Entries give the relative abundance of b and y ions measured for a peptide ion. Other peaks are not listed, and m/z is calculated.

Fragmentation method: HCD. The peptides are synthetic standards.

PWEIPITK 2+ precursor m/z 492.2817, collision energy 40
458.297 : 1.00 [y_4];
147.113 : 0.72 [y_1];
248.160 : 0.70 [y_2];
413.182 : 0.53 [b_3];
284.139 : 0.35 [b_2];
526.266 : 0.33 [b_4];
886.503 : 0.15 [y_7];
571.381 : 0.12 [y_5];
623.319 : 0.11 [b_5];
700.424 : 0.09 [y_6]

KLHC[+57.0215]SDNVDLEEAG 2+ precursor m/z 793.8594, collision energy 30
535.240 : 1.00 [b_9++];
656.304 : 0.53 [b_11++];
591.782 : 0.49 [b_10++];
720.825 : 0.33 [b_12++];
1069.473 : 0.29 [b_9];
954.446 : 0.17 [b_8];
1182.557 : 0.17 [b_10];
147.076 : 0.13 [y_2];
379.245 : 0.11 [b_3];
477.727 : 0.11 [b_8++];
756.343 : 0.10 [b_13++];
1311.600 : 0.08 [b_11];
855.378 : 0.08 [b_7];
276.119 : 0.07 [y_3];
428.193 : 0.07 [b_7++];
741.335 : 0.06 [b_6];
539.276 : 0.05 [b_4];
242.186 : 0.04 [b_2];
405.162 : 0.03 [y_4];
626.308 : 0.03 [b_5];
518.246 : 0.01 [y_5];
1440.642 : 0.01 [b_12]

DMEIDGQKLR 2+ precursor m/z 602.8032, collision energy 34
716.405 : 1.00 [y_6];
175.119 : 0.98 [y_1];
601.378 : 0.69 [y_5];
545.290 : 0.69 [y_9++];
376.117 : 0.66 [b_3];
247.075 : 0.61 [b_2];
829.489 : 0.59 [y_7];
958.532 : 0.37 [y_8];
479.769 : 0.24 [y_8++];
415.248 : 0.23 [y_7++];
288.203 : 0.15 [y_2];
358.706 : 0.08 [y_6++];
301.193 : 0.07 [y_5++];
416.298 : 0.06 [y_3];
544.357 : 0.05 [y_4];
1030.487 : 0.05 [b_9];
489.201 : 0.04 [b_4]

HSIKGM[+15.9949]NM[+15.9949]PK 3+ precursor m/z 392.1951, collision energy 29
225.098 : 1.00 [b_2];
338.182 : 0.92 [b_3];
244.166 : 0.77 [y_2];
147.113 : 0.63 [y_1];
419.202 : 0.48 [y_7++];
505.244 : 0.20 [y_4];
837.396 : 0.20 [y_7];
709.301 : 0.19 [y_6];
519.260 : 0.17 [y_9++];
392.692 : 0.16 [b_7++]

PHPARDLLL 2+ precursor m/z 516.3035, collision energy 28
797.488 : 1.00 [y_7];
235.119 : 0.56 [b_2];
467.777 : 0.11 [y_8++];
132.102 : 0.04 [y_1];
450.756 : 0.03 [b_8++];
394.214 : 0.02 [b_7++];
934.547 : 0.02 [y_8];
900.505 : 0.02 [b_8];
787.421 : 0.01 [b_7];
399.248 : 0.01 [y_7++];
245.186 : 0.01 [y_2];
700.435 : 0.01 [y_6]

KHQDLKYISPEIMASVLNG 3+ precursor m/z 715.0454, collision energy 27
920.985 : 1.00 [b_16++];
190.082 : 0.80 [y_2];
726.896 : 0.70 [b_12++];
871.451 : 0.69 [b_15++];
827.935 : 0.60 [b_14++];
977.527 : 0.58 [b_17++];
792.416 : 0.43 [b_13++];
303.166 : 0.25 [y_3];
622.331 : 0.24 [b_5];
670.354 : 0.23 [b_11++];
513.790 : 0.14 [b_8++];
913.489 : 0.11 [b_7];
1113.605 : 0.10 [b_9];
691.344 : 0.10 [y_7];
266.161 : 0.09 [b_2];
489.267 : 0.05 [y_5];
509.247 : 0.05 [b_4]

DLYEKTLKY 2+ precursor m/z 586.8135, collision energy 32
229.118 : 1.00 [b_2];
310.176 : 0.77 [y_2];
472.758 : 0.76 [y_7++];
182.081 : 0.66 [y_1];
944.509 : 0.64 [y_7];
781.445 : 0.57 [y_6];
652.403 : 0.47 [y_5];
392.182 : 0.29 [b_3];
524.308 : 0.25 [y_4];
750.367 : 0.25 [b_6];
529.300 : 0.19 [y_8++];
521.224 : 0.16 [b_4];
423.260 : 0.15 [y_3];
391.226 : 0.11 [y_6++];
863.451 : 0.11 [b_7];
649.319 : 0.07 [b_5];
496.277 : 0.05 [b_8++];
991.546 : 0.03 [b_8];
326.705 : 0.01 [y_5++];
1057.593 : 0.01 [y_8]

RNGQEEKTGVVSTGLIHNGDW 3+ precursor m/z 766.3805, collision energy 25
599.812 : 1.00 [b_11++];
1099.517 : 0.92 [y_10];
550.278 : 0.47 [b_10++];
842.411 : 0.45 [b_7];
911.437 : 0.44 [y_8];
628.247 : 0.42 [y_5];
1198.585 : 0.41 [y_11];
714.317 : 0.36 [b_6];
835.447 : 0.34 [b_16++];
693.852 : 0.28 [b_13++];
643.328 : 0.27 [b_12++];
472.233 : 0.26 [b_8++];
903.977 : 0.23 [b_17++];
1012.485 : 0.19 [y_9];
1047.022 : 0.18 [b_20++]

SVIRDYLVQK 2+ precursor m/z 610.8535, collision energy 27
946.536 : 1.00 [b_8];
847.467 : 0.53 [b_7];
1074.594 : 0.42 [b_9];
275.171 : 0.30 [y_2];
147.113 : 0.27 [y_1];
571.320 : 0.15 [b_5];
374.240 : 0.12 [y_3];
650.387 : 0.11 [y_5];
734.383 : 0.11 [b_6];
424.237 : 0.05 [b_7++];
187.108 : 0.04 [b_2];
473.771 : 0.04 [b_8++];
517.803 : 0.03 [y_8++];
1034.599 : 0.03 [y_8];
537.801 : 0.02 [b_9++];
487.324 : 0.02 [y_4];
765.414 : 0.02 [y_6];
456.293 : 0.02 [b_4];
367.695 : 0.02 [b_6++];
921.515 : 0.02 [y_7];
567.338 : 0.01 [y_9++]

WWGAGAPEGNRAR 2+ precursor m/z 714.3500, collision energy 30
175.119 : 1.00 [y_1];
621.310 : 0.87 [y_12++];
1055.534 : 0.81 [y_11];
799.417 : 0.60 [y_7];
528.271 : 0.53 [y_11++];
573.322 : 0.53 [y_5];
373.166 : 0.43 [b_2];
927.476 : 0.36 [y_9];
400.212 : 0.30 [y_7++];
430.187 : 0.25 [b_3];
629.283 : 0.20 [b_6];
246.156 : 0.16 [y_2];
1253.581 : 0.09 [b_12];
499.760 : 0.07 [y_10++];
855.378 : 0.06 [b_8];
464.241 : 0.06 [y_9++];
998.513 : 0.06 [y_10];
1241.613 : 0.05 [y_12]